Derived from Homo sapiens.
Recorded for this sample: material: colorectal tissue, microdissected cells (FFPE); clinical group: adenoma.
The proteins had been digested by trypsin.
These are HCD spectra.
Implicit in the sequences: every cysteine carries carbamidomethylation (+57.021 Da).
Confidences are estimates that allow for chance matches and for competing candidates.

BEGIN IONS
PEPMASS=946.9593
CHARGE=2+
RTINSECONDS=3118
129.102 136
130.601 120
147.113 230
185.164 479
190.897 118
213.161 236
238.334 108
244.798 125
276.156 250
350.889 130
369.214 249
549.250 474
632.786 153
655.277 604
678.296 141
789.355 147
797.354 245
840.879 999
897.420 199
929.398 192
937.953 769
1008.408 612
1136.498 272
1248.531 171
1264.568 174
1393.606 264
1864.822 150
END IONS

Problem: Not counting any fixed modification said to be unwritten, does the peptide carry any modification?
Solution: Negative.

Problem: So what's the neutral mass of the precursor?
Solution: 1891.904 Da. Working: subtract the proton mass 1.00728 from the m/z, then multiply by 2.

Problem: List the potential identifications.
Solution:
#1 VLSSIEQKSNEEGSEEK	99%

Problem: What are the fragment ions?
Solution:
y(1)-H2O	129.102
y(1)	147.113
a(2)	185.164
b(2)	213.161
y(2)	276.156
b(4)-H2O	369.214
y(5)	549.250
y(11)++	632.786
y(6)	678.296
y(14)++	797.354
y(15)++	840.879
y(16)++	897.420
precursor-H2O++	937.953
y(9)	1008.408
y(10)	1136.498
y(11)	1264.568
y(12)	1393.606

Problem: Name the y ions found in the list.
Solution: y1, y2, y5, y6, y9, y10, y11, y12, y14, y15 and y16.

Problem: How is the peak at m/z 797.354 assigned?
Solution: The ion y(14)++ accounts for m/z 797.354: the last 14 residues (SIEQKSNEEGSEEK), charge 2+.